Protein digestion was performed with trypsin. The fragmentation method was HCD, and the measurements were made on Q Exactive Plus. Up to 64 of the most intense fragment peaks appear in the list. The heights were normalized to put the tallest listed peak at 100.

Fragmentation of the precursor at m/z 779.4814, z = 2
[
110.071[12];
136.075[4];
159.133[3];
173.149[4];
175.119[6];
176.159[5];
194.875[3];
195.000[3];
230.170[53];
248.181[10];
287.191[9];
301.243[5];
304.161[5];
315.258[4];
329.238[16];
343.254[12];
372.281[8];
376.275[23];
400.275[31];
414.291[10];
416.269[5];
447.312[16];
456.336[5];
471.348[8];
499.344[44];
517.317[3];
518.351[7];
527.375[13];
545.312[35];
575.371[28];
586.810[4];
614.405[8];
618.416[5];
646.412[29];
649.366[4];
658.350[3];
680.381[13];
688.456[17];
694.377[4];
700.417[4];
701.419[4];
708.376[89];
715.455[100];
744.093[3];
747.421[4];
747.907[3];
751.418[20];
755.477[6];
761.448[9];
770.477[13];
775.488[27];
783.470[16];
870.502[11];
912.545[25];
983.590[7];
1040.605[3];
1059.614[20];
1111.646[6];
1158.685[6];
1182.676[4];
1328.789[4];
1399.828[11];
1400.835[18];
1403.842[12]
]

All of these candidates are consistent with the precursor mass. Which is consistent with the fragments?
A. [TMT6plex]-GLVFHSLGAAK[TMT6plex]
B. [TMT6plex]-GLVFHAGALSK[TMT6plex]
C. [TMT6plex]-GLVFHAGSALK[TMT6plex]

Selected: A, [TMT6plex]-GLVFHSLGAAK[TMT6plex].

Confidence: high, 99%
What each peak is:
immonium H: 110.071
intact tag: 230.170
b1: 287.191
a2: 372.281
y1: 376.275
b2: 400.275
y2: 447.312
a3: 471.348
b3: 499.344
y3: 518.351
y4: 575.371
a4: 618.416
b4: 646.412
y5: 688.456
a5: 755.477
precursor-H2O 2+: 770.477
y6: 775.488
b5: 783.470
b6: 870.502
y7: 912.545
b7: 983.590
b8: 1040.605
y8: 1059.614
b9: 1111.646
y9: 1158.685
b10: 1182.676